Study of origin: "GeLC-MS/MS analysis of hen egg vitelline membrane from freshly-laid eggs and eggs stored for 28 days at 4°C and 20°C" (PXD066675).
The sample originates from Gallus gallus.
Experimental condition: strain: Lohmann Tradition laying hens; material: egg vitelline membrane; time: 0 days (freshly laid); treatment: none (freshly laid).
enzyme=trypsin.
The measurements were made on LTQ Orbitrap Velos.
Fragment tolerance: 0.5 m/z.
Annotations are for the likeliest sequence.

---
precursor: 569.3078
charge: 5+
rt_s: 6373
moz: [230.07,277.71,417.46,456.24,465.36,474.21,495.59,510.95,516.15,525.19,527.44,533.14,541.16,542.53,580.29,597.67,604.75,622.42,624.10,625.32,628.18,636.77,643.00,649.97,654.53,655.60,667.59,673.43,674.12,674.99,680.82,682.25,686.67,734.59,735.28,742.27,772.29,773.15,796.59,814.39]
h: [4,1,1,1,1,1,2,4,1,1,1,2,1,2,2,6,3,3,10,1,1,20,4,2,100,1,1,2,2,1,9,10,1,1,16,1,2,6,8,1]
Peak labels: y10++ = 624.10, y16+++ = 643.00, b2 = 230.07, b13++ = 680.82
Leading candidate: TQAGVAIYLDKLSHVSETYVLHLER, very strong
Calculated mass: 2841.5025 Da; Matched intensity: 11%; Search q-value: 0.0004; Species: Gallus gallus; Neutral mass: 2841.503 Da; Order taken from the database: T1-Q2, A3-L9, D10-S13, H14-V15, S16-R25